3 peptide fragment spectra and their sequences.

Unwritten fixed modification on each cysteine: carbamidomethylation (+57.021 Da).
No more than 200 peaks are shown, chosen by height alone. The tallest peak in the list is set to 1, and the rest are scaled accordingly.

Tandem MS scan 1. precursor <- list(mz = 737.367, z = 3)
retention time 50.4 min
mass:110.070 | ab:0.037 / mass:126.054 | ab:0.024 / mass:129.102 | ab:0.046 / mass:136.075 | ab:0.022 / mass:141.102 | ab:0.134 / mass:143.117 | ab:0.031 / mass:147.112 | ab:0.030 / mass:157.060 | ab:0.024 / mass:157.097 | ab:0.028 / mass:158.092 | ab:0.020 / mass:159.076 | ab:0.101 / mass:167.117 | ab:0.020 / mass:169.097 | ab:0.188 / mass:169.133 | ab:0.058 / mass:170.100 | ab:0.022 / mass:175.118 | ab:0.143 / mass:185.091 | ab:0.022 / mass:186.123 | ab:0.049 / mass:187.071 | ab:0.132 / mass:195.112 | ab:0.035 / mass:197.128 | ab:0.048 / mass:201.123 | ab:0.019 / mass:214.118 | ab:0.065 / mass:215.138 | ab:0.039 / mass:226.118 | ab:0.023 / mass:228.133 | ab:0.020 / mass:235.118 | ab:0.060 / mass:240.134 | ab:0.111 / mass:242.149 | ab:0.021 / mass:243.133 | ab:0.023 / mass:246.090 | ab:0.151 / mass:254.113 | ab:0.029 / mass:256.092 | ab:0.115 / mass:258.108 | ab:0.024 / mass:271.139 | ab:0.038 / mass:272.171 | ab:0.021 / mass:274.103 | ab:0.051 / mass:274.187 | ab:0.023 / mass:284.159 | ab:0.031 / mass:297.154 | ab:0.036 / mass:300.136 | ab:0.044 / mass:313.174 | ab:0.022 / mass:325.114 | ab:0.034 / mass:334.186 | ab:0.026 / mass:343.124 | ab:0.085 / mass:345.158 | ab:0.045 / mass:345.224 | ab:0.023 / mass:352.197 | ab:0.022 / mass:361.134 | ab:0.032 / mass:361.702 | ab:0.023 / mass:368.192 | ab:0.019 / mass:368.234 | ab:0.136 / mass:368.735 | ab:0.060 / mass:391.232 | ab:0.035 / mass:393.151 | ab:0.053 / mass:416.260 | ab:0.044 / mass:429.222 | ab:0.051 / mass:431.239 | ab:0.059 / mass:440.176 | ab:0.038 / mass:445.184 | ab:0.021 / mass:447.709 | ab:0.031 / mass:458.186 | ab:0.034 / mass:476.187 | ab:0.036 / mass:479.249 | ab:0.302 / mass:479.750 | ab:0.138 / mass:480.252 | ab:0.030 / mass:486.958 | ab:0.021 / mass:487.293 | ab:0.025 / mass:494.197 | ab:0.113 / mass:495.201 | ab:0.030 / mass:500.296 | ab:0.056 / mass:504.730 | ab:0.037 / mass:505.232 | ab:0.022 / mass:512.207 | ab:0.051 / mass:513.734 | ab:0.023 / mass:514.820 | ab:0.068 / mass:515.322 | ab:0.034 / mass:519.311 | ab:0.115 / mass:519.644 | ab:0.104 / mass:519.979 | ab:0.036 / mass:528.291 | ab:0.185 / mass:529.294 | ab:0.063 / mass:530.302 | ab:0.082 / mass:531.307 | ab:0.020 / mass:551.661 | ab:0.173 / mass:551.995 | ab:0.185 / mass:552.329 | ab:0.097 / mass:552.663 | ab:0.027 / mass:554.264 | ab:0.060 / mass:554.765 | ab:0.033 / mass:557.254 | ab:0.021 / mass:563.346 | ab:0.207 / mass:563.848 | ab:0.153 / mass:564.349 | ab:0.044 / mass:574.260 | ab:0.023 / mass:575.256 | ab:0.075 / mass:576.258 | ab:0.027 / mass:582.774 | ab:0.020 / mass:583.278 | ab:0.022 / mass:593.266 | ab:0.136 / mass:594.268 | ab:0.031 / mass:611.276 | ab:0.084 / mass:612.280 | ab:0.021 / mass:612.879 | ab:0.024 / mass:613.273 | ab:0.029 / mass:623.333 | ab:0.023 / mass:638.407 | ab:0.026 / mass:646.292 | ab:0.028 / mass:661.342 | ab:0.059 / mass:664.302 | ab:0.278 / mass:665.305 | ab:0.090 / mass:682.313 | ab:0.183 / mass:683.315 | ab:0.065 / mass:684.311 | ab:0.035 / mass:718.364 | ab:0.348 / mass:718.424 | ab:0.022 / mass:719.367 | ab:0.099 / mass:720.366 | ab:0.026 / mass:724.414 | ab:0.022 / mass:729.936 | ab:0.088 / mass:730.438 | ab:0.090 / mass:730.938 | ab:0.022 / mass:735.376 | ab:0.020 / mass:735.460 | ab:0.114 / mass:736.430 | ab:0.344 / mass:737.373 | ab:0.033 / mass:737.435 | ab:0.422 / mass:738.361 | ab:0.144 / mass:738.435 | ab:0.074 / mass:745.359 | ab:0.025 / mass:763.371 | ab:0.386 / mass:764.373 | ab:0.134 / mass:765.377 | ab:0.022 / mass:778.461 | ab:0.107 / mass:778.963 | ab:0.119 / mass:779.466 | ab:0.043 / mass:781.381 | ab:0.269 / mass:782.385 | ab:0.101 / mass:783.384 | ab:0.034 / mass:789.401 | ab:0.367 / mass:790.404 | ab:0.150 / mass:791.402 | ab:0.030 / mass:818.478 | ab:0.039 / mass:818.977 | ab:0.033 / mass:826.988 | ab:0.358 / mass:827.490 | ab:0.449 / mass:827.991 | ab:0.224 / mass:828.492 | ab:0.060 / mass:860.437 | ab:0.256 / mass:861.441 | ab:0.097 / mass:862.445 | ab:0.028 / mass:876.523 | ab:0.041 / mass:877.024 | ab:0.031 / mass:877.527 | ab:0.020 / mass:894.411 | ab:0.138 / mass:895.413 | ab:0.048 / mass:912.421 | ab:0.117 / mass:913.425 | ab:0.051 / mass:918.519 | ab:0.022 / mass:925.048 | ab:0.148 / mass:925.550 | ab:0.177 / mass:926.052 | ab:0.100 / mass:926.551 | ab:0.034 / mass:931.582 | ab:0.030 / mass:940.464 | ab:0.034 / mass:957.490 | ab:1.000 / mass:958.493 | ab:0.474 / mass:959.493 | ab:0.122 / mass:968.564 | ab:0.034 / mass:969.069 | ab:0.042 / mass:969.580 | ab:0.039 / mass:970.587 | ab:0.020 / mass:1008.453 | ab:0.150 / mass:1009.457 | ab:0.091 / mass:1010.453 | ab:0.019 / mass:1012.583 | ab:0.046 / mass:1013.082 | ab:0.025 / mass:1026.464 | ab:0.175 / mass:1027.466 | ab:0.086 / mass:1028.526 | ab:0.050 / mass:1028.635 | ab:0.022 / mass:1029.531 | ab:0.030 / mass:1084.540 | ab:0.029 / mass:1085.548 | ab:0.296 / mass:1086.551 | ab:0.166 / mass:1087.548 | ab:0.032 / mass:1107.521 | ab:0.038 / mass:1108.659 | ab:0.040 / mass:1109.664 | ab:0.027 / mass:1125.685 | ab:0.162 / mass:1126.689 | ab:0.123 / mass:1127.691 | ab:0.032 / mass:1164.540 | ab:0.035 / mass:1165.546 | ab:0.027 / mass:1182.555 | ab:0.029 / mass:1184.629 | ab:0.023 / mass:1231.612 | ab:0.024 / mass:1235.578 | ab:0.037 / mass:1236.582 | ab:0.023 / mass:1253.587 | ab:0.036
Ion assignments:
ion	m/z
y1 +R	175.118
y2 +V	274.187
y3 +A	345.224
y4 +A	416.260
y5 +N	530.302
y6 +M	661.342
y7 +G	718.364
y8 +A	789.401
y9 +A	860.437
y10 +P	957.490
y10++	479.249
y11 +A	1028.526
y12 +G	1085.548
b2 +[+42.0106]-SG	187.071
b3 +S	274.103
b5 +HT	512.207
b6 +V	611.276
b7 +A	682.313
b8 +V	781.381
b9 +M	912.421
b10 +N	1026.464
b10++	513.734
b12 +VG	1182.555
b13 +A	1253.587
y1-NH3	158.092
y10-NH3	940.464
b3-H2O	256.092
b4-H2O	393.151
b5-H2O	494.197
b6-H2O	593.266
b7-H2O	664.302
b8-H2O	763.371
b9-H2O	894.411
b9-H2O++	447.709
b10-H2O	1008.453
b10-H2O++	504.730
b11-H2O	1107.521
b11-H2O++	554.264
b12-H2O	1164.540
b12-H2O++	582.774
b13-H2O	1235.578
a2	159.076
a6	583.278
VG-CO internal	129.102
AP-CO internal	141.102
VG internal	157.097
AP internal	169.097
NV-CO internal	186.123
TV internal	201.123
NV internal	214.118
GAP internal	226.118
VGA internal	228.133
APA internal	240.134
AAV internal	242.149
MN internal	246.090
NVG internal	271.139
GAPA internal	297.154
VMN internal	345.158
H immonium	110.070
AP internal isotope	170.100
y10++ isotope	479.750
y10++ 2nd isotope	480.252
b5-H2O isotope	495.201
b10-H2O++ isotope	505.232
y5 isotope	531.307
b11-H2O++ isotope	554.765
b6-H2O isotope	594.268
b6 isotope	612.280
b7-H2O isotope	665.305
b7 isotope	683.315
y7 isotope	719.367
y7 2nd isotope	720.366
b8-H2O isotope	764.373
b8-H2O 2nd isotope	765.377
b8 isotope	782.385
b8 2nd isotope	783.384
y8 isotope	790.404
y8 2nd isotope	791.402
y9 isotope	861.441
y9 2nd isotope	862.445
b9-H2O isotope	895.413
b9 isotope	913.425
y10 isotope	958.493
y10 2nd isotope	959.493
b10-H2O isotope	1009.457
b10-H2O 2nd isotope	1010.453
b10 isotope	1027.466
y11 isotope	1029.531
y12 isotope	1086.551
y12 2nd isotope	1087.548
b12-H2O isotope	1165.546
b13-H2O isotope	1236.582
Sequence: [+42.0106]-SGSHTVAVMNVGAPAAGMNAAVR, 99%

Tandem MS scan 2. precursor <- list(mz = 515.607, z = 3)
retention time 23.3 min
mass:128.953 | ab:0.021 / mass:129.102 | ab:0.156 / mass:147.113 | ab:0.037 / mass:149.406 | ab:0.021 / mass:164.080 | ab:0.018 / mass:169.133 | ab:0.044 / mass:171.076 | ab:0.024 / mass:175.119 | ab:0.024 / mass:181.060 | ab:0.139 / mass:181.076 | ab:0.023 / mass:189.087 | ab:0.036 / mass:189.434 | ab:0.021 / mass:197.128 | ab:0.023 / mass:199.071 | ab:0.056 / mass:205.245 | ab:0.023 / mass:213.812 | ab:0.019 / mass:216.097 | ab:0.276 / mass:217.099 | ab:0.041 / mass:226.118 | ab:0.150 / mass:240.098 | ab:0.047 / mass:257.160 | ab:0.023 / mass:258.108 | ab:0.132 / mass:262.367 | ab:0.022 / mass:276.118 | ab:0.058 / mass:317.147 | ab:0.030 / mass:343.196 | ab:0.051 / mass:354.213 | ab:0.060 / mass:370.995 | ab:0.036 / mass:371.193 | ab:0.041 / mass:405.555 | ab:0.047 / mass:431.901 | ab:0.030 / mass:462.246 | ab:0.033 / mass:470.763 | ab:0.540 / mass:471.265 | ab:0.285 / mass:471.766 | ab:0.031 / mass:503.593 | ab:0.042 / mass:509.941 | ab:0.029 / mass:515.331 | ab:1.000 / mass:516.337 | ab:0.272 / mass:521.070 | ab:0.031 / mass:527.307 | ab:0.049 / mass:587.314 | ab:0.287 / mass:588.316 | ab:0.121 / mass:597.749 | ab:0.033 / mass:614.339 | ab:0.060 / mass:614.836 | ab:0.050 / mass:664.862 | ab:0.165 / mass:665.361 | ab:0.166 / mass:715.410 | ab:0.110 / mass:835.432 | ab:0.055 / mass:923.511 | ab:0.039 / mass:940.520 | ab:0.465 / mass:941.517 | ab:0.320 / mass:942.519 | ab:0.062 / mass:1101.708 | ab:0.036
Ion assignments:
ion	m/z
y1 +K	147.113
y5	587.314
y6 +K	715.410
y8 +PQ	940.520
y8++	470.763
y9++ +I	527.307
y11++ +SS	614.339
y12++ +T	664.862
b2 +SQ	216.097
b3 +T	317.147
y1-H2O	129.102
b2-NH3	199.071
TS-H2O internal	171.076
TS internal	189.087
PQ internal	226.118
QK internal	257.160
TSS-H2O internal	258.108
TSS internal	276.118
PQK internal	354.213
b2 isotope	217.099
y8++ isotope	471.265
y8++ 2nd isotope	471.766
y5 isotope	588.316
y11++ isotope	614.836
y12++ isotope	665.361
y8 isotope	941.517
y8 2nd isotope	942.519
Sequence: SQTSSIPQKPQTNK at M+1, 90%

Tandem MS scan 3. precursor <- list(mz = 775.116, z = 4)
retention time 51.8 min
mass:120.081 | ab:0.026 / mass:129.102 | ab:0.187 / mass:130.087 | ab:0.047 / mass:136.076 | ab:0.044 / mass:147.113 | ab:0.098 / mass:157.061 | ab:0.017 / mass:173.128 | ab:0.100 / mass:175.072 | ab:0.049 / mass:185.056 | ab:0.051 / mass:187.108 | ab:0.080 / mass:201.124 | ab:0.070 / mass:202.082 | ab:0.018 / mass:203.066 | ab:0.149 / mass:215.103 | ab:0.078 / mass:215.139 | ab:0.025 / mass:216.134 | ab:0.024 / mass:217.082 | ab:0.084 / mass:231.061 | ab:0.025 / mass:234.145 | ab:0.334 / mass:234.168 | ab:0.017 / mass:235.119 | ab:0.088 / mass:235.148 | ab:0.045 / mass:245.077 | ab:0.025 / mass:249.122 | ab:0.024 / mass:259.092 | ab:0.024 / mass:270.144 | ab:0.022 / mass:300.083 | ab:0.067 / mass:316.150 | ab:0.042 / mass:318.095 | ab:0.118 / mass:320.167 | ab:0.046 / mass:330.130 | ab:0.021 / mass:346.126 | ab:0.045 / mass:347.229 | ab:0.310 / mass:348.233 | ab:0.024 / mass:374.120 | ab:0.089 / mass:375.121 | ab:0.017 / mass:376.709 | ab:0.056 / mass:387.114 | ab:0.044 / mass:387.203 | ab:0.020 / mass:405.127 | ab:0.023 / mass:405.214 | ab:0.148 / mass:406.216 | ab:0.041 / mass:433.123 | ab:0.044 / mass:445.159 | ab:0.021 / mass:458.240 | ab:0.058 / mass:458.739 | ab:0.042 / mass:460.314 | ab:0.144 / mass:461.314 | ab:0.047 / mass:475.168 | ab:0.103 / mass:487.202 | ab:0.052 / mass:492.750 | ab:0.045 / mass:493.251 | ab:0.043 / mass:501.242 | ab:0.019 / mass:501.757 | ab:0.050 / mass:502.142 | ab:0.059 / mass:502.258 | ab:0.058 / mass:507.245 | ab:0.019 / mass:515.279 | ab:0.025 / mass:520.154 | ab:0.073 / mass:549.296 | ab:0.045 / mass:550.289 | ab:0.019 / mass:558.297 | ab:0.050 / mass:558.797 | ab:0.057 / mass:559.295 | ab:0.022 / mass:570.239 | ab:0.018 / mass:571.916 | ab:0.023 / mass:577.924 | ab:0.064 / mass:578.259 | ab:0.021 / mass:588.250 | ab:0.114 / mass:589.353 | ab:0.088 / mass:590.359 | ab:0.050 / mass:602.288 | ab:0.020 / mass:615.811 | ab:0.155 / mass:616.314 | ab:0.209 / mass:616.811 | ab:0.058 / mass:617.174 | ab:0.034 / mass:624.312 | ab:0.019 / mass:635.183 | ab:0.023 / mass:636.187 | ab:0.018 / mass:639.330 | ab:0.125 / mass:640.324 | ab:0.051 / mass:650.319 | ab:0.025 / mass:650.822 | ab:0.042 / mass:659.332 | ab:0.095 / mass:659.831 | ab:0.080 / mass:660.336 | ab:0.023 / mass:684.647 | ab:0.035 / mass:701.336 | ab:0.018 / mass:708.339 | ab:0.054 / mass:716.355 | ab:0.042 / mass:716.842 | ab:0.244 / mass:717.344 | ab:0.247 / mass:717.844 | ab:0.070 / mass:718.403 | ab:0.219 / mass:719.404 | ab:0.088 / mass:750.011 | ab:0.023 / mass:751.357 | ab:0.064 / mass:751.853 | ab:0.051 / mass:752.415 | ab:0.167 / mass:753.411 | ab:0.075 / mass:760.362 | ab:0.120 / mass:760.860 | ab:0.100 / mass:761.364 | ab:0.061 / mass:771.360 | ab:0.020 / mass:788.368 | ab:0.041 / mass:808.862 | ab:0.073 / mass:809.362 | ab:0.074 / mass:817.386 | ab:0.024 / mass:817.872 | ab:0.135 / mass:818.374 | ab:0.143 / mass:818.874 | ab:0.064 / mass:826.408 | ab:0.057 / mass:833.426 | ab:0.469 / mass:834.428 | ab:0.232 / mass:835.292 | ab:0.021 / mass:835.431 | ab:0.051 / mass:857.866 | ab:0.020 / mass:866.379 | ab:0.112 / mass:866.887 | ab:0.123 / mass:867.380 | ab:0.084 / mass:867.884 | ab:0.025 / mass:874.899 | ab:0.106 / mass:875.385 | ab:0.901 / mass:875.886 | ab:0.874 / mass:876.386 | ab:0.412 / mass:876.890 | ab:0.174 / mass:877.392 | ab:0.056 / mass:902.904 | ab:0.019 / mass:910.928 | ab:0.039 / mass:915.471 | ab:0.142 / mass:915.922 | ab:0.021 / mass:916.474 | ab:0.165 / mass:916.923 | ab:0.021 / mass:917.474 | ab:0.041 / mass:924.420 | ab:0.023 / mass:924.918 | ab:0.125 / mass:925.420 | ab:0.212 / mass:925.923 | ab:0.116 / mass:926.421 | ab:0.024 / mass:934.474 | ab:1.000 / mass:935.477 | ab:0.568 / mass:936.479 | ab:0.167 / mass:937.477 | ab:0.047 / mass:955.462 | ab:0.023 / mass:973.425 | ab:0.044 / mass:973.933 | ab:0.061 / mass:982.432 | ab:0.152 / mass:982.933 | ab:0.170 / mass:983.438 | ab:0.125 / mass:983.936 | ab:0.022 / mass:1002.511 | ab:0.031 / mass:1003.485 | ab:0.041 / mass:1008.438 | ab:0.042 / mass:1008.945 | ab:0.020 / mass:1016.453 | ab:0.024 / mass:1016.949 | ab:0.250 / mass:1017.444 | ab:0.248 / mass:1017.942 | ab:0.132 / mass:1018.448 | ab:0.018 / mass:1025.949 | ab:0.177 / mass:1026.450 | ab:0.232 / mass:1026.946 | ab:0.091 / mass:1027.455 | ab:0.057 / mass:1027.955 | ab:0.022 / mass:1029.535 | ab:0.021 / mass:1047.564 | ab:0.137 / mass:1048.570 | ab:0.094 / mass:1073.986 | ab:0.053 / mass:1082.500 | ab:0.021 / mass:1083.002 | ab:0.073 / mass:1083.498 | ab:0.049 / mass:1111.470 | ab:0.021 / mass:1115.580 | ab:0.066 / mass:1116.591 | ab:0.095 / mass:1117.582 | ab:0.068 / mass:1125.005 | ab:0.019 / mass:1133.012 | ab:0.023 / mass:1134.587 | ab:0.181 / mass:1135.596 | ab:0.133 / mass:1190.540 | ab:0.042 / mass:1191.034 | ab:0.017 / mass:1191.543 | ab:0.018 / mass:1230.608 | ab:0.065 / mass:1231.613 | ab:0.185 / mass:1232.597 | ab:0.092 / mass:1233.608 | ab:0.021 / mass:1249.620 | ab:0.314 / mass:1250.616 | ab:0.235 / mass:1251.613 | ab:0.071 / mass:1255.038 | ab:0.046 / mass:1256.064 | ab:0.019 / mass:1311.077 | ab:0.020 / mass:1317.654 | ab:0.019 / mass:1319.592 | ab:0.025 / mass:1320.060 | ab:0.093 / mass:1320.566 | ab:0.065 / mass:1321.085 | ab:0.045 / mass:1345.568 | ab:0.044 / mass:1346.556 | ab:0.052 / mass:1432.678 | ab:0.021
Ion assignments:
ion	m/z
y1 +K	147.113
y2 +S	234.145
y3 +L	347.229
y4 +I	460.314
y5 +E	589.353
y6 +E	718.403
y7 +D	833.426
y8 +T	934.474
y9 +L	1047.564
y10 +S	1134.587
y11 +D	1249.620
b3 +KFE	405.214
b5 +PH	639.330
b5++	320.167
b6 +L	752.415
b6++	376.709
b7 +Y	915.471
b7++	458.240
b8 +S	1002.511
b8++	501.757
b9 +L	1115.580
b9++	558.297
b10 +D	1230.608
b10++	615.811
b11 +S	1317.654
b11++	659.332
b12 +N[+0.9840]	1432.678
b12++	716.842
b13++ +S	760.362
b13+++	507.245
b14++ +D	817.872
b15++ +D	875.385
b16++ +V	924.918
b17++ +D	982.432
b18++ +S	1025.949
b19++ +L	1082.500
b20++ +T	1133.012
b21++ +D	1190.540
b22++ +E	1255.038
y1-H2O	129.102
y1-NH3	130.087
y2-H2O	216.134
y9-H2O++	515.279
y10-H2O	1116.591
y10-H2O++	558.797
y11-H2O	1231.613
y11-NH3	1232.597
y11-H2O++	616.314
y17-H2O++	925.420
b3-H2O	387.203
b8-H2O++	492.750
b9-H2O++	549.296
b11-H2O++	650.319
b11-NH3++	650.822
b13-H2O++	751.357
b14-H2O++	808.862
b15-H2O++	866.379
b16-H2O++	915.922
b17-H2O++	973.425
b18-H2O++	1016.949
b19-NH3++	1073.986
SL-CO internal	173.128
DS-CO internal	175.072
DS-H2O internal	185.056
DV-CO internal	187.108
SL internal	201.124
DS internal	203.066
DV internal	215.103
LT internal	215.139
TD internal	217.082
DD internal	231.061
PH internal	235.119
DE internal	245.077
EE internal	259.092
DSN[+0.9840]-H2O internal	300.083
SLD internal	316.150
DSN[+0.9840] internal	318.095
DDV internal	330.130
TDE internal	346.126
DEE internal	374.120
DSN[+0.9840]S internal	405.127
N[+0.9840]SDD internal	433.123
DDVD internal	445.159
TDEE internal	475.168
DEEI internal	487.202
HLYS internal	501.242
F immonium	120.081
Y immonium	136.076
y2 isotope	235.148
y3 isotope	348.233
DEE internal isotope	375.121
b3 isotope	406.216
b7++ isotope	458.739
y4 isotope	461.314
b8-H2O++ isotope	493.251
b8++ isotope	502.258
y10-H2O++ isotope	559.295
y5 isotope	590.359
y11-H2O++ isotope	616.811
b11++ isotope	659.831
b11++ 2nd isotope	660.336
b12++ isotope	717.344
b12++ 2nd isotope	717.844
y6 isotope	719.404
b13-H2O++ isotope	751.853
b13++ isotope	760.860
b13++ 2nd isotope	761.364
b14-H2O++ isotope	809.362
b14++ isotope	818.374
b14++ 2nd isotope	818.874
y7 isotope	834.428
y7 2nd isotope	835.431
b15-H2O++ isotope	866.887
b15++ isotope	875.886
b15++ 2nd isotope	876.386
b15++ 3rd isotope	876.890
b7 isotope	916.474
b7 2nd isotope	917.474
y17-H2O++ isotope	925.923
y17-H2O++ 2nd isotope	926.421
y8 isotope	935.477
y8 2nd isotope	936.479
y8 3rd isotope	937.477
b17-H2O++ isotope	973.933
b17++ isotope	982.933
b17++ 2nd isotope	983.438
b17++ 3rd isotope	983.936
b18-H2O++ isotope	1017.444
b18-H2O++ 2nd isotope	1017.942
b18-H2O++ 3rd isotope	1018.448
b18++ isotope	1026.450
b18++ 2nd isotope	1026.946
b18++ 3rd isotope	1027.455
y9 isotope	1048.570
y10 isotope	1135.596
b21++ isotope	1191.034
b21++ 2nd isotope	1191.543
y11-NH3 isotope	1233.608
y11 isotope	1250.616
y11 2nd isotope	1251.613
Sequence: KFEPHLYSLDSN[+0.9840]SDDVDSLTDEEILSK, 99%

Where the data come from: Sample organism: Homo sapiens. Protein digestion was performed with trypsin. Fragmented using HCD.